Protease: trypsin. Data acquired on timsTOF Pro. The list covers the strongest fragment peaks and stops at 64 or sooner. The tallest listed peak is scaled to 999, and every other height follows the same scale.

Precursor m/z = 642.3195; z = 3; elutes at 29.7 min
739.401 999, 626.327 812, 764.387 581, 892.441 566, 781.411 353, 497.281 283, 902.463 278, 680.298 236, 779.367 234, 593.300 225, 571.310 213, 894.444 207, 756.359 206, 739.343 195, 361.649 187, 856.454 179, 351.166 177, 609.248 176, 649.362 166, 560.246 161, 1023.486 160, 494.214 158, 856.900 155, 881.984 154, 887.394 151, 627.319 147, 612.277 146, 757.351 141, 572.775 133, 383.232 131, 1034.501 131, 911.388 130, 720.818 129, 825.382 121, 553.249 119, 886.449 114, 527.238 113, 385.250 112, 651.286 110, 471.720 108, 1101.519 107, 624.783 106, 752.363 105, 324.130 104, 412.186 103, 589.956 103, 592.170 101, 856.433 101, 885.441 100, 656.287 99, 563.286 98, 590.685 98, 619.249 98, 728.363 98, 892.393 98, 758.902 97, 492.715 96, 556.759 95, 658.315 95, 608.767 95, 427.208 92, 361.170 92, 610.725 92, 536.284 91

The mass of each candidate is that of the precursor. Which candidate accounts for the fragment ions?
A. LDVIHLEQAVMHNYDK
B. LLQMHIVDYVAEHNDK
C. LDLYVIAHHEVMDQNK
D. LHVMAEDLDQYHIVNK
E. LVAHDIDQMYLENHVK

E
Matched b and y ions: 1 for A, 0 for B, 0 for C, 1 for D and 10 for E.

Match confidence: very strong, 99%
Peaks accounted for: 324.130 int. AHD, 383.232 y(3), 497.281 y(4), 536.284 b(5), 572.775 y(9)-NH3^2+, 626.327 y(5), 649.362 b(6), 739.401 y(6), 764.387 b(7), 856.900 y(14)^2+, 885.441 y(7)-NH3, 892.441 b(8), 902.463 y(7), 1023.486 b(9)